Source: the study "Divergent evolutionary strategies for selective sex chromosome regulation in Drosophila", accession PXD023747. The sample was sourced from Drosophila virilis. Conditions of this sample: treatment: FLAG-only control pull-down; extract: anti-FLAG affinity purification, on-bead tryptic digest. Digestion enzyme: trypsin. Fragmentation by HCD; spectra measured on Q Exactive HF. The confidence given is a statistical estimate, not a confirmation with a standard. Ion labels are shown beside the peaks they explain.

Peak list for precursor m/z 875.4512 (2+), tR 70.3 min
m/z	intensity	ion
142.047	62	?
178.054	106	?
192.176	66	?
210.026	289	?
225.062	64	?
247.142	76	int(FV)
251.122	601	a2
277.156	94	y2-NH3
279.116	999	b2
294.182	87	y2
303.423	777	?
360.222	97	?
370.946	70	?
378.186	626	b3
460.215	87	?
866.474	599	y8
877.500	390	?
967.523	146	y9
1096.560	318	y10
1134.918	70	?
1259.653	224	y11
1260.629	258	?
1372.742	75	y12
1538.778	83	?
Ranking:
* MFVLYETPAGYAIFK (prob. 99%)
Mods: none
Calculated mass: 1748.8848 Da
Matched intensity: 61%
Backbone bonds with an ion: 7 of 14
Species: Drosophila virilis
Observed mass: 1748.888 Da